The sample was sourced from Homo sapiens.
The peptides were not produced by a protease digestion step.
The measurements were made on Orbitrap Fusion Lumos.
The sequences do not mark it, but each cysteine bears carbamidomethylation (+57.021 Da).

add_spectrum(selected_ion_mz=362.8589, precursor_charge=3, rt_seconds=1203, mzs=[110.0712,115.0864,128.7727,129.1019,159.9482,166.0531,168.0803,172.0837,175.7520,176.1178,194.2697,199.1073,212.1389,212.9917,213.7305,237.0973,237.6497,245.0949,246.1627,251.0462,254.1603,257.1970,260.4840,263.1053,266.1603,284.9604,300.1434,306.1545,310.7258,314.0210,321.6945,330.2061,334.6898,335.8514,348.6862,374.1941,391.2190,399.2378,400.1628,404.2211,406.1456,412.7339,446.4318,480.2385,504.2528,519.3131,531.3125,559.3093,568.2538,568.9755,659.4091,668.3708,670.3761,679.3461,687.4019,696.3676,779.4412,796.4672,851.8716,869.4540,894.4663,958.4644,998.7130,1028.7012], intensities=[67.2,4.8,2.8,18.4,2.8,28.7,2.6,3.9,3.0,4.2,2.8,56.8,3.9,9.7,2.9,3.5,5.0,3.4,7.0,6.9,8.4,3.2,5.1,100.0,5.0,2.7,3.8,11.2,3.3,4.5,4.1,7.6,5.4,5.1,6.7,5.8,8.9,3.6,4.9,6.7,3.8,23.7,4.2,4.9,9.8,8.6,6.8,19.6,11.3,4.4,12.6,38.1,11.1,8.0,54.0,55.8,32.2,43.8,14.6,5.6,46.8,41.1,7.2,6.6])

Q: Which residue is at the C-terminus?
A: Methionine, symbol M.

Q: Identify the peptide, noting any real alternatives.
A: KPRHPAHPM[+15.9949]
Probability: 99%

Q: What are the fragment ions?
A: 110.07 is imm H | 166.05 is y1 | 199.11 is y2-CH4SO | 245.09 is y2-H2O | 263.11 is y2 | 306.15 is int(HPA) | 391.22 is int(PRH) | 400.16 is y3 | 404.22 is b7-NH3++ | 412.73 is b7++ | 504.25 is y5-CH4SO | 519.31 is b4 | 559.31 is int(PRHPA) | 568.25 is y5 | 659.41 is a6 | 670.38 is b6-NH3 | 687.40 is b6 | 696.37 is int(PRHPAH) | 894.47 is y8-CH4SO | 958.46 is y8

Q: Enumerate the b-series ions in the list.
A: b4, b6 and b7.

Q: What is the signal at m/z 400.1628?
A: m/z 400.1628 is y3: the last 3 residues (HPM), charge 1+.

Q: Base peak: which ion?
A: The peak at m/z 263.1053 is assigned to y2, which represents the last 2 residues (PM), charge 1+.